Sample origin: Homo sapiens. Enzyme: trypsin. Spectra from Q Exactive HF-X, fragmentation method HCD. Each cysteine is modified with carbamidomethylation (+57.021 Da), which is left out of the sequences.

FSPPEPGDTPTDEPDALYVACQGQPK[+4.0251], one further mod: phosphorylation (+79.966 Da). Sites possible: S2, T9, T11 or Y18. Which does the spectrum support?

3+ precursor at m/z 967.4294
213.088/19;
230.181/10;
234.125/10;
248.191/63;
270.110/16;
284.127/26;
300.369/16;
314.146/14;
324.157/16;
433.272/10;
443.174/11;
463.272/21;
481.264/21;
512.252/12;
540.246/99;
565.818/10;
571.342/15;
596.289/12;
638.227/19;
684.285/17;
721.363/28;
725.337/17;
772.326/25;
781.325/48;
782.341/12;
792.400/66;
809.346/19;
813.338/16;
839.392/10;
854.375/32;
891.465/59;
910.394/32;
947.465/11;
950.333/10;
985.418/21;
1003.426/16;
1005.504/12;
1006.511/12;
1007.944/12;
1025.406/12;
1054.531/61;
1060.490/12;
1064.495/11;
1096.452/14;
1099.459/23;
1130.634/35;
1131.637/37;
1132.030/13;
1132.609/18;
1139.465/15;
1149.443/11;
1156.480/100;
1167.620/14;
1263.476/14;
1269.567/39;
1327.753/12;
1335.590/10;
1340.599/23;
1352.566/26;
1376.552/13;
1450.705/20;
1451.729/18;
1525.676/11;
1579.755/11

b5 at 638.227 and y21++ at 1132.030 can be matched with the modification on S2, but not with it on T9. There is a fit between b5 at 638.227 and y21++ at 1132.030 and S2, and none between b5 at 638.227 and y21++ at 1132.030 and T11. ion(s): b5 at 638.227, y9 at 1054.531 and y10 at 1167.620 | fits: S2 | does not fit: Y18. Localized to S2: FS[+79.9663]PPEPGDTPTDEPDALYVACQGQPK[+4.0251].

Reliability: secure
Assignments: 540.246 b5-H3PO4, 792.400 y7, 248.191 y2, 1054.531 y9, 891.465 y8, 910.394 b9-H3PO4, 721.363 y6, 1352.566 b13-H3PO4, 284.127 int EPG, 638.227 b5, 809.346 b8-H3PO4, 324.157 int PPE, 270.110 int PGD, 314.146 b3-H3PO4, 1167.620 y10, 1132.030 y21++, 433.272 y4, 839.392 y15-NH3++, 230.181 y2-H2O